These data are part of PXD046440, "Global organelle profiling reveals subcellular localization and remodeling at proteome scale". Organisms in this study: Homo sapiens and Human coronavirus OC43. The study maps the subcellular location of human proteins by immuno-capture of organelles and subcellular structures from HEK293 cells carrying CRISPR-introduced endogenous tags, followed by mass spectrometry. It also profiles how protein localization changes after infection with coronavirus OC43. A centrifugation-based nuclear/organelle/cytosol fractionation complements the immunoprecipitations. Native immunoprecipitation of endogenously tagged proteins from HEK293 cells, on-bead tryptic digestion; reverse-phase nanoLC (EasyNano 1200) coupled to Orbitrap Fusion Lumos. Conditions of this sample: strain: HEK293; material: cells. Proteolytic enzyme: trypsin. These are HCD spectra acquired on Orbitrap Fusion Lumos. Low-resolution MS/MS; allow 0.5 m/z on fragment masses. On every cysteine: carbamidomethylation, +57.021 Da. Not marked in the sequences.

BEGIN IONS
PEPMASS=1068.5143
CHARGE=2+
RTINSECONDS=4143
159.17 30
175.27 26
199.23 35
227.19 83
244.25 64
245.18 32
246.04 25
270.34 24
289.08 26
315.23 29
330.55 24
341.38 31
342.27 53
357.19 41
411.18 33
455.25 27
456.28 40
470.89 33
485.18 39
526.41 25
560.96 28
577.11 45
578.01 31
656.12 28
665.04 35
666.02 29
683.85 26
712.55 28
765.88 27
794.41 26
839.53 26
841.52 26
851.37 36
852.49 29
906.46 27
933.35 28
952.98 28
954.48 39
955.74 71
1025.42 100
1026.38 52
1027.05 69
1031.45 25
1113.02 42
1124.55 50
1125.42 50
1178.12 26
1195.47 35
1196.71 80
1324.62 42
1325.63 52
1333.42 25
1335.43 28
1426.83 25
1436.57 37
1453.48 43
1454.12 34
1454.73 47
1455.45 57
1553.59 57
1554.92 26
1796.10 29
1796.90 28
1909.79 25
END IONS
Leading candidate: ILLDQ(+0.98)VEEAVADFDECIR (0.40); ILLDQVEEAVADFDECIR picked at isotope +1 (0.35)
The 1 Da shift has two readings: isotope or deamidation.
Marked peaks for the first candidate:
ion	m/z
y_1	175.27
y_4	577.11
y_6	839.53
y_7	954.48
y_8	1025.42
y_9	1124.55
y_10	1195.47
y_11	1324.62
y_12	1453.48
y_14^2+	841.52
y_16	1909.79
y_16^2+	955.74
b_2	227.19
b_4	455.25
y_2-H2O	270.34
b_7-H2O	794.41
b_13-H2O	1426.83
a_2	199.23
y_8 isotope	1026.38